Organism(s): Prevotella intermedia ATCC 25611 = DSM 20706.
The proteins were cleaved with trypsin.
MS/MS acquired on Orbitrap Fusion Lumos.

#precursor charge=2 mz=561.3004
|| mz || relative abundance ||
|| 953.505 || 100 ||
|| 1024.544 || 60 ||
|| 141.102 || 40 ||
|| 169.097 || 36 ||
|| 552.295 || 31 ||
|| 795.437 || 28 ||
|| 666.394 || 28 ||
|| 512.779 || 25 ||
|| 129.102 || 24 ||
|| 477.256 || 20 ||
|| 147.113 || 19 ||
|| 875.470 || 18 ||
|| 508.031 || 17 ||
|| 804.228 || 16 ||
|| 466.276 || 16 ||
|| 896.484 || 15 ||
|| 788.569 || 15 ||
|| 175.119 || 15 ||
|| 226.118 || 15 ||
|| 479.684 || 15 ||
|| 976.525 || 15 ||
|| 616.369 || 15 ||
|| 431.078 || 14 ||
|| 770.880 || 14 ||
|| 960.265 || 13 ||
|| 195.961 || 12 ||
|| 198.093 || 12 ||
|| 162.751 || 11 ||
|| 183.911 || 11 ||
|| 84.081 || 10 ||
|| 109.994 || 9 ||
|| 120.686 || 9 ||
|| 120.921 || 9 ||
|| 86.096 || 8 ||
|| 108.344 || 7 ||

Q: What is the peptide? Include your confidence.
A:
* PAGTETVYKR	99%

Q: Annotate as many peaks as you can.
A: 175.119 = y1, 466.276 = y3, 666.394 = y5, 795.437 = y6, 896.484 = y7, 953.505 = y8, 477.256 = y8^2, 1024.544 = y9, 512.779 = y9^2, 169.097 = b2, 226.118 = b3, 141.102 = a2, 552.295 = p-18^2, 84.081 = Imm-K-17

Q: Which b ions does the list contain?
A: b2 and b3.

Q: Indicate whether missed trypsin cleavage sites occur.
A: Missed after K9; count 1.

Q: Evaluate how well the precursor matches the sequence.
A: Calculated m/z 561.3011 implies an error of -1.3 ppm.